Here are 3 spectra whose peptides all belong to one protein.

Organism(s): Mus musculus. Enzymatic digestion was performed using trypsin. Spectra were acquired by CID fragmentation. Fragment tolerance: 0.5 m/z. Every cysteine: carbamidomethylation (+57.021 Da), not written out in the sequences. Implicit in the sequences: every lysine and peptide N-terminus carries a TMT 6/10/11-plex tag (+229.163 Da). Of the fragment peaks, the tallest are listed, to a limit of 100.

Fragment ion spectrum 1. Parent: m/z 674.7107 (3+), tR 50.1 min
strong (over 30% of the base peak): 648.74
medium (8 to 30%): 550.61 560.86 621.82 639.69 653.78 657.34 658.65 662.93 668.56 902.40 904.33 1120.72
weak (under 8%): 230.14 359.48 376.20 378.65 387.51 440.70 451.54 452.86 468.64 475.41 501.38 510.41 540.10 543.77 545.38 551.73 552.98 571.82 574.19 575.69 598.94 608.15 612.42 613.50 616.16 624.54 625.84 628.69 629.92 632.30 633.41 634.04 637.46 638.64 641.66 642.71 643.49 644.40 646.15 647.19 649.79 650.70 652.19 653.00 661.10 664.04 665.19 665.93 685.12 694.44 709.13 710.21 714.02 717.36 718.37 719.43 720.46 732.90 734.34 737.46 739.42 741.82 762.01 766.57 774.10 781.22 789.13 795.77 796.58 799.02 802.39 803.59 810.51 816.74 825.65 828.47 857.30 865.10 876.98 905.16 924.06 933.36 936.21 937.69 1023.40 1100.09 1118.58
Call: GSTVSLQPSPVTVHIDR [very high, 99%]
Marked peaks: 1120.72 is y_10, 560.86 is y_10^2, 550.61 is y_15^3, 475.41 is b_3 +GST, 902.40 is b_7, 810.51 is b_14^2

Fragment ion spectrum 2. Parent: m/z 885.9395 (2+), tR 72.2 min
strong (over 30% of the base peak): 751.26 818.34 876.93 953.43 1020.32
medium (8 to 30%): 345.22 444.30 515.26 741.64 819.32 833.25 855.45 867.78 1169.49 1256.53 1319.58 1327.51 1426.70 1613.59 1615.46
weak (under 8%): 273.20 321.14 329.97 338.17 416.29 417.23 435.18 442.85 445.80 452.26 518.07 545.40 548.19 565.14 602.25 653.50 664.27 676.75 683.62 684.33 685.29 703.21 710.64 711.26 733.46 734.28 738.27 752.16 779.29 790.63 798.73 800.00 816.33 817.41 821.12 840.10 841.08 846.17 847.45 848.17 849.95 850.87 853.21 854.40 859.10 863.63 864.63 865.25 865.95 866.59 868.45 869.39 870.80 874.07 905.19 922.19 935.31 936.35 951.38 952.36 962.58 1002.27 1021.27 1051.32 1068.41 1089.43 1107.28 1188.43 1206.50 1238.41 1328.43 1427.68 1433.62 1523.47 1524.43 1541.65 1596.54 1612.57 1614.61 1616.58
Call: DVASTDSDSVLNYR [very high, 99%]
Marked peaks: 338.17 is y_2 +YR, 452.26 is y_3 +N, 565.14 is y_4 +L, 751.26 is y_6 +SV, 953.43 is y_8 +SD, 1068.41 is y_9 +D, 1169.49 is y_10 +T, 1256.53 is y_11 +S, 1327.51 is y_12 +A, 1426.70 is y_13 +V, 345.22 is b_1 +D, 444.30 is b_2 +V, 515.26 is b_3 +A, 602.25 is b_4 +S, 703.21 is b_5 +T, 818.34 is b_6 +D, 1020.32 is b_8 +SD, 1206.50 is b_10 +SV, 1319.58 is b_11 +L, 1433.62 is b_12 +N, 548.19 is y_4-17, 685.29 is b_5-18, 1089.43 is b_9-18, 1188.43 is b_10-18, 416.29 is a_2, 876.93 is prec-18^2, 752.16 is y_6 13C, 819.32 is b_6 13C, 1021.27 is b_8 13C, 1328.43 is y_12 13C, 1427.68 is y_13 13C

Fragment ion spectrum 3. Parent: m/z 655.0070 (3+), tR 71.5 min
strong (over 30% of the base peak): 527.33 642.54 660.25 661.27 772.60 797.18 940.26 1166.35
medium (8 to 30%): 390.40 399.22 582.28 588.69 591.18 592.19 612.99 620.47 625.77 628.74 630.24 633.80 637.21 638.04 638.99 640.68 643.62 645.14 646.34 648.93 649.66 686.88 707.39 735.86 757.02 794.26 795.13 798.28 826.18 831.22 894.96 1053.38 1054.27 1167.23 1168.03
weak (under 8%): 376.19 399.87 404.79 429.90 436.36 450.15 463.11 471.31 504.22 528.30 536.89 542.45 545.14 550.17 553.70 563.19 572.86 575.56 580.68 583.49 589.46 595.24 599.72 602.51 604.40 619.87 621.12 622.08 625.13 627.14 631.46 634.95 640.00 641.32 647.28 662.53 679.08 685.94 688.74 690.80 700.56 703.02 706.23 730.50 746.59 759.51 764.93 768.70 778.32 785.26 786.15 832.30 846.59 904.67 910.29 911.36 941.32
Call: SCDSFNLLHPIFQR [very high, 99%]
Marked peaks: 450.15 is y_3 +FQR, 563.19 is y_4 +I, 660.25 is y_5 +P, 797.18 is y_6 +H, 399.22 is y_6^2, 642.54 is y_10^2, 592.19 is b_3 +SCD, 679.08 is b_4 +S, 826.18 is b_5 +F, 940.26 is b_6 +N, 1053.38 is b_7 +L, 527.33 is b_7^2, 1166.35 is b_8 +L, 894.96 is b_13^2, 648.93 is prec-18^3, 661.27 is y_5 13C, 941.32 is b_6 13C, 1054.27 is b_7 13C, 1167.23 is b_8 13C

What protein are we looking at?
Bridge-like lipid transfer protein family member 3B (Bltp3b, A2RSJ4).

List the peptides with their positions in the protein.
SCDSFNLLHPIFQR (646-659), DVASTDSDSVLNYR (1000-1013), GSTVSLQPSPVTVHIDR (1328-1344).

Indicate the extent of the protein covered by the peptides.
Coverage 3% (45/1457 residues).